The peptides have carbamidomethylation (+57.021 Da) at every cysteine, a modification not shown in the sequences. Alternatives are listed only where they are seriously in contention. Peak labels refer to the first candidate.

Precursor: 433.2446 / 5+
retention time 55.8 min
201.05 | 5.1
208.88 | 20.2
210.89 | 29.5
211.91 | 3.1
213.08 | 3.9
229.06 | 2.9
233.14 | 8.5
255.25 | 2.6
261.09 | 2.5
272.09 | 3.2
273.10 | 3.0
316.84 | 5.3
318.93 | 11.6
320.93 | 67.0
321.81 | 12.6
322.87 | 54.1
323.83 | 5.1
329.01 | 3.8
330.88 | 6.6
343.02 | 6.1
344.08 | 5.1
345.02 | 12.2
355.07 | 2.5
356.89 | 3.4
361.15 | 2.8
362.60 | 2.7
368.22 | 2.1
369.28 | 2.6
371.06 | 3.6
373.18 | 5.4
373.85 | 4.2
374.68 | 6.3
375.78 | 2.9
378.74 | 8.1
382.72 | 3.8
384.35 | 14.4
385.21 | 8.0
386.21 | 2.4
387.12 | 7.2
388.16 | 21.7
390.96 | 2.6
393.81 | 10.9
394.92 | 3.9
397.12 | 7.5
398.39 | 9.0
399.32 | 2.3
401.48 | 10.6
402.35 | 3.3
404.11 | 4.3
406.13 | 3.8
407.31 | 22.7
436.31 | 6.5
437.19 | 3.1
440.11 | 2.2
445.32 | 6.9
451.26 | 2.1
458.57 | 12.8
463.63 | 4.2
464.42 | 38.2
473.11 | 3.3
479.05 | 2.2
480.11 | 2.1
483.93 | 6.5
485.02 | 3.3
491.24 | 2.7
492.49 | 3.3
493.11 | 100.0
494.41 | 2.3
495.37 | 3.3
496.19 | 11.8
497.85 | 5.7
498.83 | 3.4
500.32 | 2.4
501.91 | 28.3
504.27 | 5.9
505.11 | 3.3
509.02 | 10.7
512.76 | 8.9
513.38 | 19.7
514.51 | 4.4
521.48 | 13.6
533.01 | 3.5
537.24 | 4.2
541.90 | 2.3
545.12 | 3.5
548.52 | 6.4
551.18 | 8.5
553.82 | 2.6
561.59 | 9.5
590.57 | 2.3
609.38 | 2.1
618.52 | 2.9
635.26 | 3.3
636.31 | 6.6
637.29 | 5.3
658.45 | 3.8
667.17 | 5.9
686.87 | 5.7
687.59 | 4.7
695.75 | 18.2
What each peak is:
  233.14 y_2
  272.09 b_2
  393.81 b_10 3+
  464.42 b_8 2+
  493.11 y_8 2+
  501.91 y_13 3+
  513.38 b_4
  514.51 b_4 isotope
  521.48 b_9 2+
  561.59 y_9 2+
  695.75 y_12 2+
Peptide: DRLKFLGPNHPRVNRETL
How sure: 99%
Modifications: none | Molecular formula: C95H156N32O26 | Share of listed intensity explained: 29% | Bonds covered: 8 of 17 | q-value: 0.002 | Protein match: Homoaconitase, mitochondrial (lys2, Q9UT74) | Location: 299-316 | Protein's organism: Schizosaccharomyces pombe | Precursor neutral mass: 2161.187 Da

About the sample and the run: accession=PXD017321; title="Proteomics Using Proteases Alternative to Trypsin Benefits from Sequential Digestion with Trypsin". Taxonomy: Schizosaccharomyces pombe OY26. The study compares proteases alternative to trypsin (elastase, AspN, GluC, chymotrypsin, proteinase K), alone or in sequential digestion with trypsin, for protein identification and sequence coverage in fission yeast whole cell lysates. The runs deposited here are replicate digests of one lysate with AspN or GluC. Sample details: strain: oy26; material: whole cell lysate; extract: in-gel digest with AspN. Digestion was done with Asp-N. These are CID spectra acquired on LTQ Orbitrap Elite. Low-resolution MS/MS; allow 0.5 m/z on fragment masses.